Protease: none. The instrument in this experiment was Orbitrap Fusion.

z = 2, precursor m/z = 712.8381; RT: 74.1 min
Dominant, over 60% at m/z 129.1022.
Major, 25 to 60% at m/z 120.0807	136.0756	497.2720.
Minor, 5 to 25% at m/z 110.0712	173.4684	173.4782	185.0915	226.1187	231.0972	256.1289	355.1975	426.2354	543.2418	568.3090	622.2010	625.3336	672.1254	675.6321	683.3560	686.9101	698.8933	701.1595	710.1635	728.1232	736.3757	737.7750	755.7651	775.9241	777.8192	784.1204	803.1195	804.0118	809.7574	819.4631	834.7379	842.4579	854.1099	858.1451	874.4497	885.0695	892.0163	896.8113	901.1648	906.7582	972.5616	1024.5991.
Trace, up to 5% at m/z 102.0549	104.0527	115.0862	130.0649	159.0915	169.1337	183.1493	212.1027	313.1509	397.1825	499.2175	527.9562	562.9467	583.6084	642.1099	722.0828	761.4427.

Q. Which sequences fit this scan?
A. [Acetyl]-AAAVAAAGAGEPQSPD
Certainty: 99%

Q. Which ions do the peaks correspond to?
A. 102.0549 = imm E, 185.0915 = b2, 231.0972 = y2, 256.1289 = b3, 313.1509 = int(PQS), 355.1975 = b4, 426.2354 = b5, 497.2720 = b6, 543.2418 = y5, 568.3090 = b7, 625.3336 = b8

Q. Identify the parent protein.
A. Mitochondrial import receptor subunit TOM22 homolog (TOMM22, Q9NS69), residues 2 to 17.

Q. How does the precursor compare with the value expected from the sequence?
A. The mass error is +2.6 ppm, as the calculated m/z is 712.8362.

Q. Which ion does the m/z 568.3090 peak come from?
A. The ion observed at m/z 568.3090 is b7. It represents the first 7 residues (AAAVAAA), charge 1+.